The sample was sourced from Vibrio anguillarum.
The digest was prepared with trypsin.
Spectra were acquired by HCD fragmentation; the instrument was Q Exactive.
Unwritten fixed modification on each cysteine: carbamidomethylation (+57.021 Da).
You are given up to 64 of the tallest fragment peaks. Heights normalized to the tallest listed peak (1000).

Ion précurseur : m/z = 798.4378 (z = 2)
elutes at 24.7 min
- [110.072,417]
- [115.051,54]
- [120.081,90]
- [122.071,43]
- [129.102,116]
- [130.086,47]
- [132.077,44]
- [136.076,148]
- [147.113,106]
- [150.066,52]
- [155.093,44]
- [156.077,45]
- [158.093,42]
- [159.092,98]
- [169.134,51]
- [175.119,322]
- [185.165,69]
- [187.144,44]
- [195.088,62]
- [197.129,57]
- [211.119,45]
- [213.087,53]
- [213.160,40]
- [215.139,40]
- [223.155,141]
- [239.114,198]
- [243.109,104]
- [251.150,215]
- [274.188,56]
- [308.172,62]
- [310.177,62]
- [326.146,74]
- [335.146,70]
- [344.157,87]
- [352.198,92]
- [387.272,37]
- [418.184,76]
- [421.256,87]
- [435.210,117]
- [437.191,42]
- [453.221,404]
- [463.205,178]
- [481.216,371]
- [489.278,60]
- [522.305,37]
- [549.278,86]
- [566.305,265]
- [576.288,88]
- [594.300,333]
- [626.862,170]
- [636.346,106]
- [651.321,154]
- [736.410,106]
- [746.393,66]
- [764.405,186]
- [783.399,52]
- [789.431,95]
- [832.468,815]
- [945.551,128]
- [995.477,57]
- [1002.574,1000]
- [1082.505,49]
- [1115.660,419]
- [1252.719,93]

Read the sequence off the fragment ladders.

The neutral mass of the precursor (m/z 798.4378, 2+) is 1594.861 Da.

y series, C-terminal end first, starting from the mass of water plus a proton (19.018):
y1 175.119: +156.101 = R
y2 274.188: +99.069 = V
y4 489.278: +215.090 = a gap that may be N + T, or Q + S (this step gives no order)
y5 636.346: +147.068 = F
y7 832.468: +196.122 = a gap that may be P + V (this step gives no order)
y8 945.551: +113.083 = L/I
y9 1002.574: +57.023 = G
y10 1115.660: +113.086 = L/I
y11 1252.719: +137.059 = H
Last y -> MH+ (whole peptide): 343.15 = residues left unassigned

b series (read from the N-terminus; start 1.007, a proton):
b? 115.051: +114.044 = a mass that would fit N, or G + G
b? 243.109: +128.058 = Q
b? 344.157: +101.048 = T
b? 481.216: +137.059 = H
b? 594.300: +113.084 = L/I
b? 651.321: +57.021 = G
b? 764.405: +113.084 = L/I

That gives [gap 114.044]QTHLGL[gap 196.122]F[gap 215.090]VR; these steps do not settle the rest. Each L may be isoleucine.

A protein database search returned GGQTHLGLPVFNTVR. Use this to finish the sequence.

- GG: calculated 114.043, observed 114.044
- PV: calculated 196.121, observed 196.122
- NT: calculated 215.091, observed 215.090
Whole peptide: calculated 1594.858 Da, measured 1594.861.

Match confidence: very strong, 99%
Ions assigned: y1+ at 175.119; y2+ at 274.188; y4+ at 489.278; y5+ at 636.346; y7+ at 832.468; y8+ at 945.551; y9+ at 1002.574; y10+ at 1115.660; y11+ at 1252.719; y11++ at 626.862; b2+ at 115.051; b3+ at 243.109; b4+ at 344.157; b5+ at 481.216; b6+ at 594.300; b7+ at 651.321; b8+ at 764.405; y1-NH3+ at 158.093; b4-H2O+ at 326.146; b5-H2O+ at 463.205; b6-H2O+ at 576.288; b8-H2O+ at 746.393; a5+ at 453.221; a6+ at 566.305; a8+ at 736.410; p-H2O++ at 789.431; int. PV-CO at 169.134; int. PV at 197.129; int. TH-CO at 211.119; int. HL-CO at 223.155; int. TH at 239.114; int. HL at 251.150; int. HLG at 308.172; int. THL at 352.198; int. HLGL at 421.256; imm H at 110.072; imm F at 120.081